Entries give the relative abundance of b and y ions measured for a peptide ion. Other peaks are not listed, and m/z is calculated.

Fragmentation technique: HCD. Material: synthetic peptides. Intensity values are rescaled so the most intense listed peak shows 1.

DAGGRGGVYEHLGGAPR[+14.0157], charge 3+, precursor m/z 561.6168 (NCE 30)
187.07[0.02] [b2];
189.13[0.03] [y1];
286.19[0.02] [y2];
361.21[0.20] [y7 2+];
414.25[0.09] [y4];
417.20[0.01] [b9 2+];
425.73[0.02] [y8 2+];
471.27[1.00] [y5];
481.72[0.02] [b10 2+];
507.26[0.01] [y9 2+];
550.25[0.70] [b11 2+];
584.35[0.53] [y6];
606.79[0.15] [b12 2+];
613.82[0.07] [y12 2+];
635.30[0.04] [b13 2+];
663.81[0.03] [b14 2+];
670.33[0.09] [b8];
699.33[0.03] [b15 2+];
721.41[0.09] [y7];
748.89[0.07] [y15 2+];
833.39[0.11] [b9];
850.45[0.03] [y8];
962.43[0.61] [b10];
1099.49[0.05] [b11]

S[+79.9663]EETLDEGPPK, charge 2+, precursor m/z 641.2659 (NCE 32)
147.11[0.13] [y1];
244.17[0.20] [y2];
341.22[0.35] [y3];
398.24[0.41] [y4];
426.09[0.05] [b3];
527.28[0.21] [y5];
642.31[0.49] [y6];
755.39[0.44] [y7];
856.44[1.00] [y8];
985.48[0.27] [y9]

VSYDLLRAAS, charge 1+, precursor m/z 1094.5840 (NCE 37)
187.11[0.30] [b2];
404.23[0.10] [y4];
465.20[0.70] [b4];
517.31[0.12] [y5];
578.28[0.13] [b5];
630.39[1.00] [y6];
691.37[0.06] [b6];
847.47[0.34] [b7];
918.50[0.06] [b8];
989.54[0.10] [b9]

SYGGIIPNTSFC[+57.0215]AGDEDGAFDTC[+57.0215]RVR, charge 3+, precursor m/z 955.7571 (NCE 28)
175.12[0.02] [y1];
251.10[0.03] [b2];
308.12[0.02] [b3];
365.15[0.12] [b4];
478.23[0.14] [b5];
541.26[0.03] [y9 2+];
591.31[0.03] [b6];
663.30[0.03] [y11 2+];
691.37[0.08] [y5];
749.32[0.01] [y13 2+];
864.86[0.02] [y15 2+];
938.39[0.02] [y16 2+];
981.91[0.05] [y17 2+];
990.49[0.01] [b10];
1032.43[0.05] [y18 2+];
1081.52[0.10] [y9];
1089.45[0.03] [y19 2+];
1137.98[1.00] [y20 2+];
1194.52[0.21] [y21 2+];
1279.57[0.02] [y23 2+];
1308.08[0.07] [y24 2+];
1325.59[0.03] [y11]

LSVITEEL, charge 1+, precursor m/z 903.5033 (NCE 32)
132.10[0.14] [y1];
201.12[0.33] [b2];
261.14[0.31] [y2];
300.19[1.00] [b3];
390.19[0.08] [y3];
413.28[0.28] [b4];
491.23[0.17] [y4];
514.32[0.17] [b5];
604.32[0.08] [y5];
643.37[0.11] [b6];
772.41[0.11] [b7]

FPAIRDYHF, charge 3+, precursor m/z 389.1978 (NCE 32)
166.09[0.68] [y1];
245.13[0.07] [b2];
303.15[0.64] [y2];
369.17[0.03] [y5 2+];
425.71[0.19] [y6 2+];
461.23[0.99] [y7 2+];
466.21[0.32] [y3];
500.75[0.06] [b8 2+];
509.76[1.00] [y8 2+];
581.24[0.07] [y4];
700.38[0.09] [b6];
737.34[0.14] [y5];
850.42[0.29] [y6];
863.44[0.04] [b7];
921.46[0.61] [y7]